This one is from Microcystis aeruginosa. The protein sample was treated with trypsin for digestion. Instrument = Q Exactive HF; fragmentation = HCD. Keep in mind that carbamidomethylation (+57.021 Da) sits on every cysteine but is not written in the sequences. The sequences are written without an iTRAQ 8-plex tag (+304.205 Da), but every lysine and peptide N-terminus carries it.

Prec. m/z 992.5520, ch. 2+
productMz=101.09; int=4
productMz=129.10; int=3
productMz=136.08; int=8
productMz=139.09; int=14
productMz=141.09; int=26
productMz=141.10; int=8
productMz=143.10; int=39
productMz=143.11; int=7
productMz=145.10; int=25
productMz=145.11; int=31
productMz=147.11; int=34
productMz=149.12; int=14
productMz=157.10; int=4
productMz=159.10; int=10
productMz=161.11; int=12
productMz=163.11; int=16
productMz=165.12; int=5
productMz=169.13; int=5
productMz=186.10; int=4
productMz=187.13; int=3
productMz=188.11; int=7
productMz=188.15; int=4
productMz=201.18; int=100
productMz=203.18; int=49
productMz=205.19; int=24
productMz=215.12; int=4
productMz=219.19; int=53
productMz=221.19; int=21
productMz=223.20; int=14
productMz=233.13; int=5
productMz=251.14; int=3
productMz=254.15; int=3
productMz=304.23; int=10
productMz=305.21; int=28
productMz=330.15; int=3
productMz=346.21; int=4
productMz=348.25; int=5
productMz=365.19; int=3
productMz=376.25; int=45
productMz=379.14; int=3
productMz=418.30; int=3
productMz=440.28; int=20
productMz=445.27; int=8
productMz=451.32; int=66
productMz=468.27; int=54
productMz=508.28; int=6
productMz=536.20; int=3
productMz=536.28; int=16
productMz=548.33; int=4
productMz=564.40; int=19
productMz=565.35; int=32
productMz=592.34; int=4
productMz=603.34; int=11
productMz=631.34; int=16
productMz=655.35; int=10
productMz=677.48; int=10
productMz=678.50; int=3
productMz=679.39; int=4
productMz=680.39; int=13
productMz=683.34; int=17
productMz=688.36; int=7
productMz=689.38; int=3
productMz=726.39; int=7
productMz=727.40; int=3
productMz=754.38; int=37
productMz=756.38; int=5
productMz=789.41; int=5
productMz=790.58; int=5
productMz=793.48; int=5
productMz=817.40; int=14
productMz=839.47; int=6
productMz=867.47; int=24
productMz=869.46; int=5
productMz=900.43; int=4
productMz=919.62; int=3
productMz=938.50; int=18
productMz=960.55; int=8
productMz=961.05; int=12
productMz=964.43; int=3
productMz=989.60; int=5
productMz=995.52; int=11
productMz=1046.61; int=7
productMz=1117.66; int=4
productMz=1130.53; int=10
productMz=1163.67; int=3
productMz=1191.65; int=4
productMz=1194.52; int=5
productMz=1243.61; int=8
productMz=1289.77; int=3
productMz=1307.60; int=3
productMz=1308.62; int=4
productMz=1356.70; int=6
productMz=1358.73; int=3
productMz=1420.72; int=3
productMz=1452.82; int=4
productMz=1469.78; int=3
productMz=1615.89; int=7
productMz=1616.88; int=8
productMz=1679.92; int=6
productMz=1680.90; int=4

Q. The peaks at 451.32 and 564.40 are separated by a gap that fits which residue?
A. The observed gap, 113.08, agrees with the residue mass of leucine or isoleucine (L/I), 113.08.

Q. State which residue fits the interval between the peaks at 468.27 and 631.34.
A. The residue matching the gap of 163.07 is tyrosine (Y), residue mass 163.06.

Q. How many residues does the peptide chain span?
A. It has 11 residues.

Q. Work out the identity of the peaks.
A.
  451.32 y1 +K
  564.40 y2 +L
  677.48 y3 +L
  790.58 y4 +L
  468.27 b1 +Y
  631.34 b2 +Y
  688.36 b3 +G
  817.40 b4 +E
  964.43 b5 +M[+15.9949]
  1194.52 b7 +TE
  1307.60 b8 +L
  1452.82 y10-CH4SO
  900.43 b5-CH4SO
  1130.53 b7-CH4SO
  1243.61 b8-CH4SO
  1469.78 b10-CH4SO
  440.28 a1
  603.34 a2
  789.41 a4
  960.55 p-CH4SO(2+)
  136.08 immonium Y
  305.21 whole tag
  961.05 p-CH4SO(2+) iso1

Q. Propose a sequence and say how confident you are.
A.
1. YYGEM[+15.9949]TELLLK, probability 0.99

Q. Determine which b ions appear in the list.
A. b1, b2, b3, b4, b5, b7 and b8.

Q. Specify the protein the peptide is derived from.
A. phosphoribulokinase (prk, B0JPU3), residues 283 to 293.

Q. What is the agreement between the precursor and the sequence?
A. Calculation gives m/z 992.5497, hence an error of +2.3 ppm.